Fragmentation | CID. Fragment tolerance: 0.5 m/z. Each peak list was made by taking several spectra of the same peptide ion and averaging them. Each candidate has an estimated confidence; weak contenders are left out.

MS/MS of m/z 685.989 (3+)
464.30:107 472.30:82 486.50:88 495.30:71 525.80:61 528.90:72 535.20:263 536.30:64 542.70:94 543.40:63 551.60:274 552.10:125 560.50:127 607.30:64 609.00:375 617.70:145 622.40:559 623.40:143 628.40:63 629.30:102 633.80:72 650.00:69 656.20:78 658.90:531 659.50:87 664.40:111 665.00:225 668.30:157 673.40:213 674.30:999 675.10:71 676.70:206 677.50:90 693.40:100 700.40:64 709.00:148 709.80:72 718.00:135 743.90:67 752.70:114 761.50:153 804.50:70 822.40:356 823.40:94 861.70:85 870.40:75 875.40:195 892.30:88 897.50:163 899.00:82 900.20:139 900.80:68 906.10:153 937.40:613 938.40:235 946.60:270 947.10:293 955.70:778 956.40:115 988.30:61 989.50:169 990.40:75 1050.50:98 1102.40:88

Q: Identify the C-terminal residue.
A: K (lysine).

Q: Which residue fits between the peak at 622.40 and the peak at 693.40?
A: The residue matching the gap of 71.00 is alanine (A), residue mass 71.04.

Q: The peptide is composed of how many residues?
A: 18 amino acid residues.

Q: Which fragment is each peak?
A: 464.30 (y4) | 525.80 (y10 2+) | 535.20 (y5) | 536.30 (y5 M+1) | 560.50 (b9 2+) | 609.00 (b10-H2O 2+) | 617.70 (b10 2+) | 622.40 (y6) | 623.40 (y6 M+1) | 664.40 (b5) | 673.40 (b11-H2O 2+) | 693.40 (y7) | 709.00 (b12-H2O 2+) | 718.00 (b12 2+) | 761.50 (b13 2+) | 804.50 (y8-H2O) | 822.40 (y8) | 823.40 (y8 M+1) | 870.40 (b15 2+) | 875.40 (b7-NH3) | 892.30 (b7) | 900.20 (y16 2+) | 906.10 (b16 2+) | 937.40 (y9) | 938.40 (y9 M+1) | 946.60 (b17-H2O 2+) | 955.70 (b17 2+) | 989.50 (b8-NH3) | 990.40 (b8-NH3 M+1) | 1050.50 (y10)

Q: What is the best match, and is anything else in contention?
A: QEYKDDINLDEASAM(ox)AVK 99%

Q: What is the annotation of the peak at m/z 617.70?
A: The peak at m/z 617.70 is the ion b10 2+, which here means the first 10 residues (QEYKDDINLD), charge 2+.

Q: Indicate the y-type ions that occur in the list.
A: y4, y5, y6, y7, y8, y9, y10 and y16.

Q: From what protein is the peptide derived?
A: Probable proteasome subunit alpha type-3 (SPAC13C5.01c, Q09682), residues 177 to 194.

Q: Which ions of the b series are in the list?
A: b5, b7, b9, b10, b12, b13, b15, b16 and b17.